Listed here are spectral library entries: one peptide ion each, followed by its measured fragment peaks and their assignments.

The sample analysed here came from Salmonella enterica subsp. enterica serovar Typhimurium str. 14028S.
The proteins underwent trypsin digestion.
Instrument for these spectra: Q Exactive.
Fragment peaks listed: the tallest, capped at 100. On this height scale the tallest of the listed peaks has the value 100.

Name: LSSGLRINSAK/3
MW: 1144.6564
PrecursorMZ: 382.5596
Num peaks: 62
84.045 1
84.081 9 Imm-K-NH3
86.097 50 Imm-L/I
102.056 2
125.108 1
129.102 11 y1-H2O
130.087 8 y1-NH3
147.077 2 SS-CO internal
147.113 13 y1
155.081 1
155.118 2
167.082 4
173.129 8 a2
175.071 2 SS internal
195.077 3
196.061 3
201.124 4 b2
217.134 3
218.151 3 y2
226.155 2
244.166 14
244.647 2
259.075 5
305.183 2 y3
391.235 1
399.216 1
407.707 1
408.218 1
464.271 1 y9-H2O²⁺
488.288 11
501.278 1
501.789 1
508.780 2
532.309 1 y5
641.375 2
671.388 1 y6-NH3
682.355 5
703.373 5
710.395 2
711.388 1
728.406 10
771.444 5
779.418 1
787.444 2
797.429 2
799.440 7
815.439 6
832.416 6
840.480 1
841.483 3 b8
858.487 10
858.517 9 y8
868.458 1
886.476 13
904.484 2
928.526 4 b9
945.549 45 y9
979.529 3
996.562 7
1014.569 9 y10-H2O
1032.580 100 y10
1042.567 4
Reliability: 99%

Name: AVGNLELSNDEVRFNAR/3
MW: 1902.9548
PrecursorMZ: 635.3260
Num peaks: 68
143.118 11 a2
147.112 3
157.133 2
163.953 1
171.113 5 b2
172.072 2 GN internal
175.120 1 y1
183.149 10
185.129 4
211.145 5
214.118 2
215.396 1
217.134 4
224.103 3
228.173 2
236.642 2
242.114 4
245.129 3
256.165 2
285.156 2 GNL internal
291.166 2
305.650 1
325.152 2 b4-NH3
327.204 3
339.204 12
347.230 2
355.200 2
356.127 2
360.192 4 y3
381.724 4 y6²⁺
414.197 2 GNLE internal
446.243 3 y7²⁺
449.253 3
455.268 2 b5
455.345 1
475.203 2
476.267 2
521.201 2
525.281 2
554.820 2
563.830 1
578.797 2
611.823 3
617.818 4
626.341 2
716.852 3 y12-NH3²⁺
725.858 6
729.359 2
775.385 2
787.458 45
797.885 2
839.931 2
898.496 14
915.519 11
926.445 2
929.517 2
943.482 3
1028.603 3
1125.652 23
1207.576 12 y10
1252.647 11
1320.666 46 y11
1449.705 45 y12
1562.795 25 y13
1642.735 3
1676.827 9 y14
1716.833 15 y15-NH3
1733.854 100 y15
Reliability: 99%

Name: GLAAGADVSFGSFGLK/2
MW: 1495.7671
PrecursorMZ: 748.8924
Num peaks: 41
110.866 10
115.051 16
120.081 36 Imm-F
121.896 12
127.491 13
127.502 12
129.102 28 y1-H2O
136.076 41
143.118 35 a2
147.113 17 y1
150.541 14
154.176 15
171.112 38 b2
174.733 13
183.151 15
186.086 14
187.145 18
213.026 14
233.165 22
237.006 19
242.150 46 b3
342.216 16
376.184 30
607.295 21
617.168 22
630.359 32
745.388 32
755.400 29 y7
842.442 100 y8
846.438 98
890.299 22
941.510 41 y9
959.506 34
1056.530 34 y10
1113.584 29
1122.589 38
1145.539 27
1184.579 53
1218.711 31
1237.599 64 b14
1316.254 30
Reliability: 99%